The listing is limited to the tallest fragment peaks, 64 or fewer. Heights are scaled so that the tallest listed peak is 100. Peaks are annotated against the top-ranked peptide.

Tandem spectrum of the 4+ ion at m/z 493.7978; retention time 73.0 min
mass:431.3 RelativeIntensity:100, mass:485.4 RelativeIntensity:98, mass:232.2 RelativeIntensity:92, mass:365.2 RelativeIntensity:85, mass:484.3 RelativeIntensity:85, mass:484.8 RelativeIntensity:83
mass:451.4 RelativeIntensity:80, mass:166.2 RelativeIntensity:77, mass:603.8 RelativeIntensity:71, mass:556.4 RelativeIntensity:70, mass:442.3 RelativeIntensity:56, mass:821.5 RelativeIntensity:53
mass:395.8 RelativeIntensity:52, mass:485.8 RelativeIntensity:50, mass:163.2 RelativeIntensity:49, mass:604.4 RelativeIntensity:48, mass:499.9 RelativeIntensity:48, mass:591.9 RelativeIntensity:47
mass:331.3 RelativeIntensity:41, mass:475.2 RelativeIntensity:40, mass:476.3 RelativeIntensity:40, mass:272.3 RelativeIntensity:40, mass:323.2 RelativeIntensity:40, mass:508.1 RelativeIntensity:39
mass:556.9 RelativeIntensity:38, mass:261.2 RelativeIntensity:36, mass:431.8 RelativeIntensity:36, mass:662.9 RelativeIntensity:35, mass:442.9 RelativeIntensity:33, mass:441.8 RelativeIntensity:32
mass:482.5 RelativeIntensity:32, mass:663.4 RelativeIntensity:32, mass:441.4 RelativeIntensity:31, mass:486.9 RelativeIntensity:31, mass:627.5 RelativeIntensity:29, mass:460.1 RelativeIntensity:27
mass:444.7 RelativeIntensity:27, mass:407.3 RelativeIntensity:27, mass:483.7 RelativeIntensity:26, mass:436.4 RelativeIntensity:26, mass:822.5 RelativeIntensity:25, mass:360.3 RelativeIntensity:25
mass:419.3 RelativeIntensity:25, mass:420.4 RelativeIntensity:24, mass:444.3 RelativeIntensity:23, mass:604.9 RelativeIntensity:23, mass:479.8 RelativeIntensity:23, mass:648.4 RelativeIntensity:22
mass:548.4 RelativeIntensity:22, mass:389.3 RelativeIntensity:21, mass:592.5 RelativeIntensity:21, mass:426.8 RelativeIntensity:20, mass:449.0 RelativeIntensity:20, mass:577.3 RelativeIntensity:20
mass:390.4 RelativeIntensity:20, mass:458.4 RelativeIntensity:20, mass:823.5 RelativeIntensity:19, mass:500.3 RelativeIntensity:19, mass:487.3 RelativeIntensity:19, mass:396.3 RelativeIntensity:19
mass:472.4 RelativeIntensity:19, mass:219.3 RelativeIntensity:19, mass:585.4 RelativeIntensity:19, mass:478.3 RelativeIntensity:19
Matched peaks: 360.3 [b5 2+], 395.8 [b6 2+], 431.3 [b7 2+], 451.4 [y1], 478.3 [a2], 577.3 [b3], 591.9 [y5 2+], 627.5 [y6 2+], 648.4 [b4], 662.9 [y7 2+]
Proposed sequence: [iTRAQ8plex]-SNAAAAALDK[iTRAQ8plex]K[iTRAQ8plex] (confidence 0.90)
Modified residues: an iTRAQ 8-plex tag on the N-terminus, an iTRAQ 8-plex tag on K10 and an iTRAQ 8-plex tag on K11
Formula: C65[13C]21H150N23[15N]3O25
Calculated monoisotopic mass: 1971.1881 Da
Mass error: -13.2 ppm
Share of listed intensity explained: 17%
Backbone bonds with an ion: 6 of 10
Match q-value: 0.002
Stretches of unproven order: S1-A3, L8-K10

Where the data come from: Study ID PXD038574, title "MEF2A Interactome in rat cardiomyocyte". Biological source: Rattus norvegicus. The sample: strain: Sprague Dawley; material: primary neonatal cardiomyocytes; treatment: anti-Flag immunoprecipitation; medium: DMEM/F12 with 10% fetal bovine serum; mixed conditions: 3 Flag-MEF2A transfected and 3 non-transfected control IPs. The protease here was trypsin. Which instrument and fragmentation? Orbitrap Fusion and CID. Fragment tolerance: 0.5 m/z.